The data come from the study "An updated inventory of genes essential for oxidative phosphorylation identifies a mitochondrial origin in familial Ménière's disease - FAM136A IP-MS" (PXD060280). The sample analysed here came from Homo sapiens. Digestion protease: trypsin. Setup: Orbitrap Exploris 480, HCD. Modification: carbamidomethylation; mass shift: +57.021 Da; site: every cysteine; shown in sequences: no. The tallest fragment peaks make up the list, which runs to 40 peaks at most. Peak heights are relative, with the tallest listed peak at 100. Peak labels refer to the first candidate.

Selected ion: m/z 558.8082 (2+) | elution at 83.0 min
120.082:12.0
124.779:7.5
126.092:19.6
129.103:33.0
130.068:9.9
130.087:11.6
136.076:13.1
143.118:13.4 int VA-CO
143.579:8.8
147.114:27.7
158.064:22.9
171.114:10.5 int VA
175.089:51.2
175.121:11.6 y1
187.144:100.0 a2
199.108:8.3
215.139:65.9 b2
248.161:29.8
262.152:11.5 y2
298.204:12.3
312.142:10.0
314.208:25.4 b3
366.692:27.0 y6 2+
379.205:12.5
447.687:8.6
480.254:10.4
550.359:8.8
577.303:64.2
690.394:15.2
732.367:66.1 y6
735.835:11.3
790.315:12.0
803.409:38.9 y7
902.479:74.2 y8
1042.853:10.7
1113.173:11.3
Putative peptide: TIVAPMLESR (98%)
Theoretical neutral mass: 1115.6009 Da; Precursor mass error: +0.9 ppm; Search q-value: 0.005; Measured neutral mass: 1115.602 Da; Order not fixed by the main ion series: T1-I2, P5-E8